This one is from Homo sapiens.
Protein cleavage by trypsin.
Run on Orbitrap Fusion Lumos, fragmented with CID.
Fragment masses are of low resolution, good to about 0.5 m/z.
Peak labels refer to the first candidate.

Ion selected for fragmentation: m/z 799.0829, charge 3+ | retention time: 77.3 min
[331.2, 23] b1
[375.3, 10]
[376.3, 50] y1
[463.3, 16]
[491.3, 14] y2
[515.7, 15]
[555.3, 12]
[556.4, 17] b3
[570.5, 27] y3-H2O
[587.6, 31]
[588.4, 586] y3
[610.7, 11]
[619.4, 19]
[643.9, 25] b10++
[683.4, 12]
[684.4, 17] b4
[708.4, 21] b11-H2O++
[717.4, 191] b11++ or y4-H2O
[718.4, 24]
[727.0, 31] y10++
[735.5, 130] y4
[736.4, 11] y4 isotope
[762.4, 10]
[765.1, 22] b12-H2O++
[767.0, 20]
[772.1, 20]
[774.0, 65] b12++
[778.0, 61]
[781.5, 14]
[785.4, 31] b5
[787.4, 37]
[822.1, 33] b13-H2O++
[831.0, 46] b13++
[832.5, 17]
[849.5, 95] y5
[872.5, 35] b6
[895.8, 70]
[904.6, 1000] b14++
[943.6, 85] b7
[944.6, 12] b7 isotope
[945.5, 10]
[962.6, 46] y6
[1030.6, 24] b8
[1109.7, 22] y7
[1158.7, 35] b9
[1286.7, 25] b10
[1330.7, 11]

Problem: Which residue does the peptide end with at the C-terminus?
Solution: Lysine (K)

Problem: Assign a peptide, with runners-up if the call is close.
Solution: (tmt)-TPQQTSASQQM(ox)LNFPDK(tmt) 0.99

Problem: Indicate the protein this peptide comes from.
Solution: SWI/SNF complex subunit SMARCC2 (SMARCC2, Q8TAQ2), residues 548 to 564.

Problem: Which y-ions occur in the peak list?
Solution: y1, y2, y3, y4, y5, y6, y7 and y10.

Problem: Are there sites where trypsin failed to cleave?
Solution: Zero.

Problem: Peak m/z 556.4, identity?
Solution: The m/z 556.4 peak is b3, meaning the first 3 residues (TPQ), charge 1+.